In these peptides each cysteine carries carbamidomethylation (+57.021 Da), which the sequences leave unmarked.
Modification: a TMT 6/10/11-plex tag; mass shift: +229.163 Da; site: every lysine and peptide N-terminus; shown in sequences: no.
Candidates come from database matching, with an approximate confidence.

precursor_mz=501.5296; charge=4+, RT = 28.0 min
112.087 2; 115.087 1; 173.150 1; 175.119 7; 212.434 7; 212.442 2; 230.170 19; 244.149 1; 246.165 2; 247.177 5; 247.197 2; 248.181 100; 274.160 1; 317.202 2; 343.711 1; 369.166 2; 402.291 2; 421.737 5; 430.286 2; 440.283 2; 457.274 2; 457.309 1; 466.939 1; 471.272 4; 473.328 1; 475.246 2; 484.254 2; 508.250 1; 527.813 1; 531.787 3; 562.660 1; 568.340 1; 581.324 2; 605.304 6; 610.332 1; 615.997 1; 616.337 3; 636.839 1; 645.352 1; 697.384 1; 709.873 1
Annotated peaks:
175.12 y1
508.25 y4
605.30 y5
475.25 y8^2
531.79 y9^2
581.32 y10^2
645.35 y11^2
709.87 y12^2
457.31 b2
421.74 b5^2
471.27 b6^2
527.81 b7^2
466.94 b10^3
610.33 b14^3
636.84 y11-17^2
440.28 b2-17
568.34 b3-17
697.38 b4-17
112.09 imm. R-17
230.17 intact tag
Leading candidate: RAQEQVLSTRPFADR
ID confidence: 99%
Alternative assignments: none in contention
Mods: only the fixed ones
Formula: C83[13C]4H144N27[15N]O26
Error: -0.9 ppm
Backbone bonds with an ion: 9 of 14

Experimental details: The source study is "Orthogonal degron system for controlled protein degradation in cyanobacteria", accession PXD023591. Sample origin: Synechococcus elongatus PCC 7942 = FACHB-805. Experimental condition: strain: PCC 7942; method: TMT labelling, nanoLC-MS/MS Q Exactive HF-X, HCD DDA; mixed conditions: uninduced, 2 h induced, 4 h induced degron system (3 replicates each). The peptides come from proteins digested with trypsin.